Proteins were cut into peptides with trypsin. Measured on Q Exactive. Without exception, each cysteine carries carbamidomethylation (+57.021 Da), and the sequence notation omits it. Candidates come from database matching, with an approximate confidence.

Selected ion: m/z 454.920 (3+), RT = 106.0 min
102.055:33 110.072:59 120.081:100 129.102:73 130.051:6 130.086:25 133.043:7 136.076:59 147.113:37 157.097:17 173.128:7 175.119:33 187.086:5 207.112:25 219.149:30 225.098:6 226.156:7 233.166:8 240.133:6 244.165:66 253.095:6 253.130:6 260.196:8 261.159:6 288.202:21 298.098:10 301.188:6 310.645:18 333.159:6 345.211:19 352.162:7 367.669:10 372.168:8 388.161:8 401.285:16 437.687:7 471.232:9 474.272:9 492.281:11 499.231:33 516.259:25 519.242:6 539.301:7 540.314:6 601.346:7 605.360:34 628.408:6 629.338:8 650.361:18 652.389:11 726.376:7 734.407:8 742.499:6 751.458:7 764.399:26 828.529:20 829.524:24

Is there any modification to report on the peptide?
Negative.

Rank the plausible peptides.
KLCNLELFTPK
Match probability: 99%

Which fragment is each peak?
immonium E 102.055 | immonium F 120.081 | y1-H2O 129.102 | y1-NH3 130.086 | immonium C(cam) 133.043 | y1 147.113 | y2-H2O 226.156 | y2 244.165 | y3 345.211 | internal-LCN 388.161 | y4-H2O 474.272 | y4 492.281 | b4-NH3 499.231 | b4 516.259 | a5 601.346 | y5 605.360 | b5 629.338 | y6 734.407